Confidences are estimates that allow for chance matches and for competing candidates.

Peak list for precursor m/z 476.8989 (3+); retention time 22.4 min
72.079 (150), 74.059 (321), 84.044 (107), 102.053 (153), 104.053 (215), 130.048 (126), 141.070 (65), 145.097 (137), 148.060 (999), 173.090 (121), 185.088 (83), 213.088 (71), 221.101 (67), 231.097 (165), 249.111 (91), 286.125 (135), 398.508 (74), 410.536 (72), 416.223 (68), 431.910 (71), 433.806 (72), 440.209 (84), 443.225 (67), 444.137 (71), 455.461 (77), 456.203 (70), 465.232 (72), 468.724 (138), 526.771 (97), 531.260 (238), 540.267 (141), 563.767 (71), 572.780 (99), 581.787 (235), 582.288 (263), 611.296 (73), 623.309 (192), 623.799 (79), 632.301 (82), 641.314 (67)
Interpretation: ATMVHTHTTVTTE
ID confidence: secure
Intensity explained: 69% | Protein match: DUF4399 domain-containing protein (HFX_1494, I3R4P2) | Protein positions: 279-291 | Species: Haloferax mediterranei | Precursor neutral mass: 1427.675 Da | Order not fixed by the main ion series: A1-T2, M3-H5, H7-T8, T9-T11
Matched peaks: 148.060 y1, 74.059 imm(T), 582.288 b11-H2O++ 13C, 531.260 b10-H2O++, 581.787 b11-H2O++, 104.053 imm(M), 623.309 b6-H2O, 231.097 y2-H2O, 72.079 imm(V), 540.267 b5, 145.097 a2, 286.125 b3-H2O, 130.048 y1-H2O, 173.090 b2, 84.044 imm(E-H2O), 249.111 y2, 440.209 b8++, 632.301 b12-H2O++, 641.314 b6

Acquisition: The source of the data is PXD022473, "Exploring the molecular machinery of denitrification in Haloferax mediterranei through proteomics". Sampled organism(s): Haloferax mediterranei ATCC 33500. Recorded for this sample: strain: R-4 (ATCC 33500); material: membrane fraction (detergent micelles); genotype: wild type; treatment: anaerobic with 50 mM nitrate (denitrifying); time: 6 days anaerobic incubation; medium: 20% salt water with 0.5% yeast extract; extract: Triton X-100 solubilised membrane proteins; method: reversed-phase peptide LC, positive ESI QTOF, Auto MS/MS. Proteins were digested with trypsin. The fragments were produced by CID.